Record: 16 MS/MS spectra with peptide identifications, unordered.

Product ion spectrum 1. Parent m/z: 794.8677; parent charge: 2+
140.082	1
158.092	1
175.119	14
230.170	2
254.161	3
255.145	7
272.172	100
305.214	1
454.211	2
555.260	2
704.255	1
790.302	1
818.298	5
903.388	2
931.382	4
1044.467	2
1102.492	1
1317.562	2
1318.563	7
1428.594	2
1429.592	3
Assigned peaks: y1-NH3 at 158.092; y1 at 175.119; y2-H2O at 254.161; y2-NH3 at 255.145; y2 at 272.172; whole tag at 305.214; b1 at 454.211; b2 at 555.260; b3 at 704.255; a4 at 790.302; b4 at 818.298; a5 at 903.388; b5 at 931.382; b6 at 1044.467; b9 at 1317.562
Proposed peptides: {"[+304.2071]-C[+45.9877]TC[+45.9877]NLLGTDPR": "90%"}
Source protein: Laminin subunit beta-2 (Lamb2, Q61292)

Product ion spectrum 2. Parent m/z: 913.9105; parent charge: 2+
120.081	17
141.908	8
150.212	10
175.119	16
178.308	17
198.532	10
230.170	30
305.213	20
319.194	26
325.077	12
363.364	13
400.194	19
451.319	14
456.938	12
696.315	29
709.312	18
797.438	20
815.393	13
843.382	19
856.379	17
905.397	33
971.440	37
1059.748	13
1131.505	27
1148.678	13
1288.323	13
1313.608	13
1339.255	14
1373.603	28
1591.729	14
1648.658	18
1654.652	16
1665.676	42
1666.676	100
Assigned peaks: imm F at 120.081; y1 at 175.119; whole tag at 305.213; b3 at 696.315; y6 at 709.312; b4 at 843.382; y7 at 856.379; parent-NH3^2 at 905.397; b5 at 971.440; y9 at 1131.505; y11 at 1373.603
Proposed peptides: {"[+304.2071]-C[+45.9877]NQFQFTC[+45.9877]LNGR": "90%"}
Source protein: Low-density lipoprotein receptor-related protein 2 (Lrp2, A2ARV4)

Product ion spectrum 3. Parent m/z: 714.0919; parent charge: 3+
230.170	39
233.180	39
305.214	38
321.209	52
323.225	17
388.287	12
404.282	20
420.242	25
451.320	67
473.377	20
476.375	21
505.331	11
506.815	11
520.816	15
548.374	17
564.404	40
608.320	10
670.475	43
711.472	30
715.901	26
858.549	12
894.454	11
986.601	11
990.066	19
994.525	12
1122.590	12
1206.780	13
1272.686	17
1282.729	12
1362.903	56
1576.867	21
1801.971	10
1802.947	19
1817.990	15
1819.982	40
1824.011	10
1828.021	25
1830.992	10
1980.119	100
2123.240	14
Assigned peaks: whole tag at 305.214; b1 at 420.242; y1 at 451.320; b4^2 at 520.816; y2 at 564.404; b3 at 608.320; y3 at 711.472; y4 at 858.549; y5 at 986.601; b6 at 1282.729; b8 at 1576.867
Proposed peptides: {"[+304.2071]-DTSK[+304.2071]NQFFLK[+304.2071]": "99%"}
Modified residues: a TMTpro tag on the N-terminus, a TMTpro tag on K4 and a TMTpro tag on K10 | Elemental formula: C80[13C]21H161N17[15N]6O26 | Theoretical neutral mass: 2139.2510 Da

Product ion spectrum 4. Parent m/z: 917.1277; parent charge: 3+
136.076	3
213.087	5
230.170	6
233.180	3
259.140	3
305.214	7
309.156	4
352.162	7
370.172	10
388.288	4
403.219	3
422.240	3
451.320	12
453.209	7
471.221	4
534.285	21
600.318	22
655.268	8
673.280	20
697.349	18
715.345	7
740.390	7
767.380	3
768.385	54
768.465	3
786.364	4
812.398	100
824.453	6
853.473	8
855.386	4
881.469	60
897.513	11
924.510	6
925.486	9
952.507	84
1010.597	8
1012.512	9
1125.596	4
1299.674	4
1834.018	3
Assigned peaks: imm Y at 136.076; int. PD at 213.087; whole tag at 305.214; int. PGSQ at 370.172; y1 at 451.320; int. PGSQT at 471.221; b3 at 534.285; y2 at 600.318; b4 at 697.349; y3 at 715.345; a5 at 740.390; b5 at 768.385; y4 at 812.398; a6 at 853.473; b6 at 881.469; a7 at 924.510; y5 at 925.486; b7 at 952.507; y6 at 1012.512; y7 at 1125.596
Proposed peptides: {"[+304.2071]-GGDYALAPGSQTSDLSLPDC[+45.9877]K[+304.2071]": "90%"}

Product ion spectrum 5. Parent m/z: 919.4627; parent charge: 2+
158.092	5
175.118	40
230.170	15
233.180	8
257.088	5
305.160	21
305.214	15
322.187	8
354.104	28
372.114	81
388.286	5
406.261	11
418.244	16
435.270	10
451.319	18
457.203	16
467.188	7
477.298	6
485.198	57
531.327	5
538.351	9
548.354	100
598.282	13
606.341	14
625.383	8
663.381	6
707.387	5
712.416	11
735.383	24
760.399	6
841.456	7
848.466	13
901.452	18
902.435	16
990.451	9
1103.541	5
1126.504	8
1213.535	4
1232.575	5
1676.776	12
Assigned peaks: whole tag at 305.214; b1 at 406.261; y1 at 451.319; b2 at 477.298; y2 at 538.351; b3 at 606.341; y3 at 625.383; a4 at 707.387; y4 at 712.416; b4 at 735.383; y5 at 841.456; b5 at 848.466; y6 at 990.451; y7 at 1103.541; b7 at 1126.504; b8 at 1213.535; y8 at 1232.575
Proposed peptides: {"[+304.2071]-TAEEIC[+45.9877]ESSSK[+304.2071]": "90%"}
Source protein: GTP-binding protein 2 (Gtpbp2, Q3UJK4)

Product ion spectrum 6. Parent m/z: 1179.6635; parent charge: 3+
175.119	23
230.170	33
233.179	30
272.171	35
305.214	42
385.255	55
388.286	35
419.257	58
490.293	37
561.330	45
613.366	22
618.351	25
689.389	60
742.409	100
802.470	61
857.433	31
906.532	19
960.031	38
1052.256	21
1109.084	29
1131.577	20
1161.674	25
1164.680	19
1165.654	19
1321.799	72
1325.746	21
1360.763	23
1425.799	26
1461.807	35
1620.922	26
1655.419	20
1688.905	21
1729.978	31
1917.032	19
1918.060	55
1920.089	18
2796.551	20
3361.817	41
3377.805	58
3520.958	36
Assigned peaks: y1 at 175.119; y2 at 272.171; whole tag at 305.214; y3 at 385.255; b1 at 419.257; b2 at 490.293; b3 at 561.330; y5 at 613.366; b4 at 618.351; b5 at 689.389; y6 at 742.409; b6 at 802.470; y7 at 857.433; b8 at 1321.799; y9 at 1360.763; y10 at 1461.807; b11 at 1620.922
Proposed peptides: {"[+304.2071]-NAAGAISK[+304.2071]PSDSTGPITAK[+304.2071]DEVELPR": "99%"}
Modified residues: a TMTpro tag on the N-terminus, a TMTpro tag on K8 and a TMTpro tag on K19 | Elemental formula: C135[13C]21H261N35[15N]6O50 | Theoretical neutral mass: 3535.9668 Da | Source protein: Titin (Ttn, A2ASS6)

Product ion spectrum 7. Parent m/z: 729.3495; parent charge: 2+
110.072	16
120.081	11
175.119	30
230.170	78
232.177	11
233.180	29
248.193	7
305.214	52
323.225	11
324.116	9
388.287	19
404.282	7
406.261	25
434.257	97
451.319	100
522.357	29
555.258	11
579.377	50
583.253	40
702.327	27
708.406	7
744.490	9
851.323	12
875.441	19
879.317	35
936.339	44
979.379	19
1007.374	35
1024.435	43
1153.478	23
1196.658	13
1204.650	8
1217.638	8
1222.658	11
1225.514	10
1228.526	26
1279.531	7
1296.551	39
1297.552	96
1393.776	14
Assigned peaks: imm F at 120.081; whole tag at 305.214; a1 at 406.261; b1 at 434.257; y1 at 451.319; y2 at 522.357; a2 at 555.258; y3 at 579.377; b2 at 583.253; a3 at 702.327; a4 at 851.323; y5 at 875.441; b4 at 879.317; b5 at 936.339; a6 at 979.379; b6 at 1007.374; y6 at 1024.435
Proposed peptides: {"[+304.2071]-EC[+45.9877]FC[+45.9877]GAK[+304.2071]": "90%"}
Source protein: Disintegrin and metalloproteinase domain-containing protein 9 (Adam9, Q61072)

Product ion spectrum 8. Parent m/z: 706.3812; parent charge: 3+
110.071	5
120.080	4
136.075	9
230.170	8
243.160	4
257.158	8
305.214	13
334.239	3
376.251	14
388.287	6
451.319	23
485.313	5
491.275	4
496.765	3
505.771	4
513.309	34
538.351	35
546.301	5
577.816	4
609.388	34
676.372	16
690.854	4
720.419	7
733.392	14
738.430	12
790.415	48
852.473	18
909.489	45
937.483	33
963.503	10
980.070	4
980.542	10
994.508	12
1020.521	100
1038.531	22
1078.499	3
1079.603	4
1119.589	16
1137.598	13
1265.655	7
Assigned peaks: imm H at 110.071; imm F at 120.080; imm Y at 136.075; b2^2 at 257.158; whole tag at 305.214; b1 at 376.251; y1 at 451.319; a2 at 485.313; b2 at 513.309; y2 at 538.351; y3 at 609.388; b3 at 676.372; y4-H2O at 720.419; b4 at 733.392; y4 at 738.430; b5 at 790.415; y5 at 852.473; a6 at 909.489; b6 at 937.483; y6-NH3 at 963.503; b7-H2O at 1020.521; b7 at 1038.531; y7 at 1079.603; b8-H2O at 1119.589; b8 at 1137.598; b9 at 1265.655
Proposed peptides: {"[+304.2071]-AHYGGFTVQNEASK[+304.2071]": "99%"}
Modified residues: a TMTpro tag on the N-terminus and a TMTpro tag on K14 | Elemental formula: C82[13C]14H147N21[15N]4O28 | Theoretical neutral mass: 2116.1198 Da | Source protein: Fibrinogen beta chain (Fgb, Q8K0E8)

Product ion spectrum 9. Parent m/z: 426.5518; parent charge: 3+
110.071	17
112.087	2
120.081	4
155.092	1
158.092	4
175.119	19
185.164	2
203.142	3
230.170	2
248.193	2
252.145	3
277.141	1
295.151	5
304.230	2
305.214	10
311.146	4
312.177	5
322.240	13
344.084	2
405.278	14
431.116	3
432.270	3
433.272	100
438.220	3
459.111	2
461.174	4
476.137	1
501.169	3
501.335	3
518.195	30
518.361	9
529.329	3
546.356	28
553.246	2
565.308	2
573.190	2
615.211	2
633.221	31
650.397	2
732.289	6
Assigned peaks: imm H at 110.071; imm R-NH3 at 112.087; y1-NH3 at 158.092; y1 at 175.119; y2-NH3 at 295.151; whole tag at 305.214; y2 at 312.177; int. GC[+45.9877]H at 344.084; a1 at 405.278; b1 at 433.272; int. DGC[+45.9877]H at 459.111; y3 at 461.174; y4-NH3 at 501.169; y4 at 518.195; a2 at 518.361; b2-NH3 at 529.329; b2 at 546.356; y5-H2O at 615.211; y5 at 633.221; y6 at 732.289
Proposed peptides: {"[+304.2071]-QLVDGC[+45.9877]HR": "90%"}
Source protein: Alpha-1-syntrophin (Snta1, Q61234)

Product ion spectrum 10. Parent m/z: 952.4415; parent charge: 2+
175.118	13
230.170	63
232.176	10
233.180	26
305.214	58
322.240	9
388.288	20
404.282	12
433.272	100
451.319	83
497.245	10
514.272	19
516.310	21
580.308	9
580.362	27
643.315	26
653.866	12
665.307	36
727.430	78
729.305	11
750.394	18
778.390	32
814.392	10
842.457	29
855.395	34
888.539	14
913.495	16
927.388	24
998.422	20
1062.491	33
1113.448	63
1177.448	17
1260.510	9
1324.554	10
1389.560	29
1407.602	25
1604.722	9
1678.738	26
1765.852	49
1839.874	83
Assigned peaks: whole tag at 305.214; b1 at 433.272; y1 at 451.319; b2-CH4SO at 516.310; b2 at 580.308; y2 at 580.362; b3-CH4SO at 665.307; y3 at 727.430; b3 at 729.305; b4-CH4SO at 778.390; y4 at 842.457; y5 at 913.495; b5-CH4SO at 927.388; b6-CH4SO at 998.422; y6 at 1062.491; b7-CH4SO at 1113.448; b7 at 1177.448; b9-CH4SO at 1389.560; y9-CH4SO at 1407.602
Proposed peptides: {"[+304.2071]-QM[+15.9949]C[+45.9877]IC[+45.9877]ADFEK[+304.2071]": "90%"}
Source protein: Aspartate--tRNA ligase, cytoplasmic (Dars1, Q922B2)

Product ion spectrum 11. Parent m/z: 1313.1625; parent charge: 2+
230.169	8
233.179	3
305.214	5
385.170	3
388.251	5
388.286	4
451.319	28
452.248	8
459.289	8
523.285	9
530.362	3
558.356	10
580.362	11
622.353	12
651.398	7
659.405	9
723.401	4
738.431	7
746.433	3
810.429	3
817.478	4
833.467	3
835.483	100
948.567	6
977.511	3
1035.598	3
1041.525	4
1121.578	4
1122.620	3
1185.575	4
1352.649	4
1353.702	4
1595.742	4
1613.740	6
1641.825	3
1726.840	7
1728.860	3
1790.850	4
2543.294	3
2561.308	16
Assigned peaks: whole tag at 305.214; int. PSAE at 385.170; y1 at 451.319; b1 at 452.248; b2-CH4SO at 459.289; b2 at 523.285; b3-CH4SO at 558.356; y2 at 580.362; b3 at 622.353; y3 at 651.398; b4-CH4SO at 659.405; b4 at 723.401; y4 at 738.431; b5-CH4SO at 746.433; b5 at 810.429; y5-H2O at 817.478; b6-CH4SO at 833.467; y5 at 835.483; y6 at 948.567; y7 at 1035.598; b8 at 1041.525; b10-CH4SO at 1121.578; y8 at 1122.620; b10 at 1185.575; y15 at 1641.825; b17-CH4SO at 1726.840; y16 at 1728.860; b17 at 1790.850
Proposed peptides: {"[+304.2071]-M[+15.9949]AVTSSSGGSSGSSSSIPSAEK[+304.2071]": "99%"}
Modified residues: a TMTpro tag on the N-terminus, oxidation on M1 and a TMTpro tag on K22 | Elemental formula: C94[13C]14H183N25[15N]4O43S | Theoretical neutral mass: 2624.3096 Da

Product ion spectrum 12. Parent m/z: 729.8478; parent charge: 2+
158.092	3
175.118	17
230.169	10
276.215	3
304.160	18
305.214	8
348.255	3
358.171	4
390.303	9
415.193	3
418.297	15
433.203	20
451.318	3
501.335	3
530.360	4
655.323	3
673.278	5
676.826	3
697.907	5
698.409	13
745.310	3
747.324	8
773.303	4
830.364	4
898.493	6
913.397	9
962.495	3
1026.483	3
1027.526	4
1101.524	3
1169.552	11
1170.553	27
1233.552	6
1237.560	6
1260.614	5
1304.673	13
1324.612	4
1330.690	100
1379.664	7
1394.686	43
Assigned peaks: y1-NH3 at 158.092; y1 at 175.118; y2 at 304.160; whole tag at 305.214; a1 at 390.303; y3-H2O at 415.193; b1 at 418.297; y3 at 433.203; b2-CH4SO at 501.335; y6 at 747.324; y7-CH4SO at 830.364; b6-CH4SO at 962.495; b6 at 1026.483
Proposed peptides: {"[+304.2071]-LM[+15.9949]M[+15.9949]AQDEER": "99%"}
Modified residues: a TMTpro tag on the N-terminus, oxidation on M2 and oxidation on M3 | Elemental formula: C52[13C]7H100N14[15N]2O22S2 | Theoretical neutral mass: 1457.6815 Da | Source protein: Exportin-T (Xpot, Q9CRT8)

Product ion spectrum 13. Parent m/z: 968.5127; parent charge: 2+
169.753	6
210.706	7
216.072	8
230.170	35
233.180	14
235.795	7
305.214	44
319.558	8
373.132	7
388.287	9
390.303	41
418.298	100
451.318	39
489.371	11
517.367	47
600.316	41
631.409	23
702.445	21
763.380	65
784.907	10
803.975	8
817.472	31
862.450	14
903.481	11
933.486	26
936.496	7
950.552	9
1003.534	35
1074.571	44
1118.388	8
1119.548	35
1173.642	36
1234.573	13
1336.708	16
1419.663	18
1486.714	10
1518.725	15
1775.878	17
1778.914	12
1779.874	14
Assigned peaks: whole tag at 305.214; int. ADGE at 373.132; a1 at 390.303; b1 at 418.298; y1 at 451.318; a2 at 489.371; b2 at 517.367; y2 at 600.316; b3 at 631.409; b4 at 702.445; y3 at 763.380; b5 at 817.472; y4 at 862.450; y5 at 933.486; b7 at 1003.534; b8 at 1074.571; y7 at 1119.548; b9 at 1173.642; y8 at 1234.573; b10 at 1336.708; y10 at 1419.663; y11 at 1518.725
Proposed peptides: {"[+304.2071]-LVNADGEAVYC[+45.9877]K[+304.2071]": "90%"}
Source protein: Catalase (Cat, P24270)

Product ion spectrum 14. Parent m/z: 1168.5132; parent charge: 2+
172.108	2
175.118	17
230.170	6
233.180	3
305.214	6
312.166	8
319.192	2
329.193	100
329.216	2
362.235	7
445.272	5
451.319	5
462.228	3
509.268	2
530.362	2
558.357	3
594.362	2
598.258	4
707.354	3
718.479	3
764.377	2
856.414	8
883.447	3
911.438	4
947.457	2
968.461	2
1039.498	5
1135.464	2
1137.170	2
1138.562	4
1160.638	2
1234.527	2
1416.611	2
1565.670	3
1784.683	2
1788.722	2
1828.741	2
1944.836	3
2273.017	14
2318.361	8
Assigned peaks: y1 at 175.118; whole tag at 305.214; y3-NH3 at 312.166; y3 at 329.193; b1 at 362.235; b2-CH4SO at 445.272; b2 at 509.268; b3-CH4SO at 558.357; a3 at 594.362; b4-CH4SO at 707.354; b5-CH4SO at 764.377; y8 at 856.414; b6-CH4SO at 911.438; b7-CH4SO at 968.461; b8-CH4SO at 1039.498; b9-CH4SO at 1138.562; b11-CH4SO at 1416.611; y15 at 1565.670
Proposed peptides: {"[+304.2071]-GM[+15.9949]LC[+45.9877]GFGAVC[+45.9877]EPSVEDPGR": "90%"}
Source protein: Agrin (Agrn, A2ASQ1)

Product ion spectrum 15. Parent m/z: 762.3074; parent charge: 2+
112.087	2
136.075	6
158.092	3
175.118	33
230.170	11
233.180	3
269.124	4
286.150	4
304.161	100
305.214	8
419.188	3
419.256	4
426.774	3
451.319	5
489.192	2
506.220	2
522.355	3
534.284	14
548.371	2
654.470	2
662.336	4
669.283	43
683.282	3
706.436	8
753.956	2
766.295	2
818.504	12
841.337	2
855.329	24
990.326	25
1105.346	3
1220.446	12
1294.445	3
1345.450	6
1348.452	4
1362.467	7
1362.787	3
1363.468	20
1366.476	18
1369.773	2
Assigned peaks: imm R-NH3 at 112.087; imm Y at 136.075; y1-NH3 at 158.092; y1 at 175.118; y2-H2O at 286.150; y2 at 304.161; whole tag at 305.214; y3 at 419.188; b1 at 419.256; y4-NH3 at 489.192; y4 at 506.220; b2 at 534.284; y5 at 669.283; b3 at 683.282; y6-H2O at 766.295; y7 at 841.337; b5 at 855.329; y8 at 990.326; y9 at 1105.346; b8 at 1220.446
Proposed peptides: {"[+304.2071]-NDC[+45.9877]GDYSDER": "90%"}

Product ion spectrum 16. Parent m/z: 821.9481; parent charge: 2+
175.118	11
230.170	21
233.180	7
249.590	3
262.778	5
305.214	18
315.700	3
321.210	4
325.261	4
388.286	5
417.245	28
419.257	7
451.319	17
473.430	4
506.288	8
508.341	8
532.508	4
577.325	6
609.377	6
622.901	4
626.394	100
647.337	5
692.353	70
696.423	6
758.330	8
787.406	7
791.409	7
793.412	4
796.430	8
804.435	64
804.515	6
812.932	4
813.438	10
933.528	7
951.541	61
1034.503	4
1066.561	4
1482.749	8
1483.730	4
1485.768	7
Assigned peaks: whole tag at 305.214; b1 at 419.257; y1 at 451.319; b2 at 506.288; y2 at 508.341; b3 at 577.325; b4 at 692.353; y4 at 696.423; parent-NH3^2 at 813.438; y7-H2O at 933.528; y7 at 951.541; b8 at 1034.503; y8 at 1066.561
Proposed peptides: {"[+304.2071]-NSADPGTSTGK[+304.2071]": "99%"}
Modified residues: a TMTpro tag on the N-terminus and a TMTpro tag on K11 | Elemental formula: C56[13C]14H117N15[15N]4O25 | Theoretical neutral mass: 1641.8819 Da | Source protein: Transcription factor IIIB 90 kDa subunit (Brf1, Q8CFK2)

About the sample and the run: The sample analysed here came from Mus musculus. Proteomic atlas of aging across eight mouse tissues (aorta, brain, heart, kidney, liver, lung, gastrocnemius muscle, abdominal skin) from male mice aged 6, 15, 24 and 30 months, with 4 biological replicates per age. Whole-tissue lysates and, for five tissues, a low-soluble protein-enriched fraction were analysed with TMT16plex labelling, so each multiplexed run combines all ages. Proteins were digested with trypsin. Instrument: Orbitrap Fusion Lumos.